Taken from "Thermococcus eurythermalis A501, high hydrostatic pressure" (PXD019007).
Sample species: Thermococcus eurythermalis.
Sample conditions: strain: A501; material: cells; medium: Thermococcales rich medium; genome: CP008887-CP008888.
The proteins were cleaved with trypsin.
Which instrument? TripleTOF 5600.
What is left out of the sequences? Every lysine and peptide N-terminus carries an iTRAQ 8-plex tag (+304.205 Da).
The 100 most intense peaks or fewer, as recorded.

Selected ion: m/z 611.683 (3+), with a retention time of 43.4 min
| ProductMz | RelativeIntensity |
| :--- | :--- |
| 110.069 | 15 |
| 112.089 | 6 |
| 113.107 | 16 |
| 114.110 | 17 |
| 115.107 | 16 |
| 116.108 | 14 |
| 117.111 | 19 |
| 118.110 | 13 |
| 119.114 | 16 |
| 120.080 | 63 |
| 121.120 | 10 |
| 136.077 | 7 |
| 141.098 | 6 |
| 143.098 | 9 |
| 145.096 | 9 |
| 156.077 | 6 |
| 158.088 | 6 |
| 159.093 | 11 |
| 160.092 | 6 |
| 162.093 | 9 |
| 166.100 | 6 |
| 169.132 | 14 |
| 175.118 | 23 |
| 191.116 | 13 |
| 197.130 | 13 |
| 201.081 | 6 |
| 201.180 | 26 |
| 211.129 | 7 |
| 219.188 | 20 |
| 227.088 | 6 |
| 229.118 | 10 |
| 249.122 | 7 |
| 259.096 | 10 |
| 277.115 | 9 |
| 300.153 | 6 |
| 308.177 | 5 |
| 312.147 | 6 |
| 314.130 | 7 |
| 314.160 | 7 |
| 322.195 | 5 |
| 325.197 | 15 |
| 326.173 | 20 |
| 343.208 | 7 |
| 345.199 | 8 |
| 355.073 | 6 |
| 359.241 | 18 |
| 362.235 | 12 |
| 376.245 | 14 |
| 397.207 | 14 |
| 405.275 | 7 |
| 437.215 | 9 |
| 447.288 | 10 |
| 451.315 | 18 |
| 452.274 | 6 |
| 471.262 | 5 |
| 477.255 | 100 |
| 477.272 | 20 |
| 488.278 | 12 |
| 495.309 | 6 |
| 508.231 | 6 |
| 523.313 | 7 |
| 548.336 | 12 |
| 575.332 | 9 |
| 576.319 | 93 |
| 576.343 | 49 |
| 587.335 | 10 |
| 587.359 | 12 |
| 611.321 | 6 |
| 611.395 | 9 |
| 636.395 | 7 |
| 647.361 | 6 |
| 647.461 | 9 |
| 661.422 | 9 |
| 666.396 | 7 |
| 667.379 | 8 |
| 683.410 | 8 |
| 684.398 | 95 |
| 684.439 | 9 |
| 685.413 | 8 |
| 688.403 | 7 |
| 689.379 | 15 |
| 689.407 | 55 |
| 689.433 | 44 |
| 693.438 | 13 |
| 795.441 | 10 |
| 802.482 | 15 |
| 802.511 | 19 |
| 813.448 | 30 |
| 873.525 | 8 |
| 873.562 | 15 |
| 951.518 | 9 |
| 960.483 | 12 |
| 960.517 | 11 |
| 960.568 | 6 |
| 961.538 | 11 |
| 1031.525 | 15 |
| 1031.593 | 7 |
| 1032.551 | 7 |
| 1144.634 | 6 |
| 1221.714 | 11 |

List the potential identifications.
GDVILAFEPVEALR, confident

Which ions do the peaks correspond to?
175.118  y1 +R
359.241  y3 +AL
488.278  y4 +E
587.359  y5 +V
684.398  y6 +P
813.448  y7 +E
960.517  y8 +F
1144.634  y10 +LA
362.235  b1 +G
477.255  b2 +D
576.319  b3 +V
689.407  b4 +I
802.511  b5 +L
873.525  b6 +A
471.262  y4-NH3
666.396  y6-H2O
667.379  y6-NH3
795.441  y7-H2O
548.336  a3
169.132  internal-PV-CO
197.130  internal-PV
229.118  internal-VE
249.122  internal-FE-CO
277.115  internal-FE
300.153  internal-VEA
397.207  internal-PVEA
113.107  reporter
114.110  reporter
115.107  reporter
116.108  reporter
117.111  reporter
118.110  reporter
119.114  reporter
121.120  reporter

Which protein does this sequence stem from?
Indolepyruvate ferredoxin oxidoreductase subunit beta (TEU_00510, A0A097QR35), residues 69 to 82.

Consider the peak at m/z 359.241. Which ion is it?
The signal at m/z 359.241 corresponds to y3, namely the last 3 residues (ALR), charge 1+.

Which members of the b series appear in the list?
b1, b2, b3, b4, b5 and b6.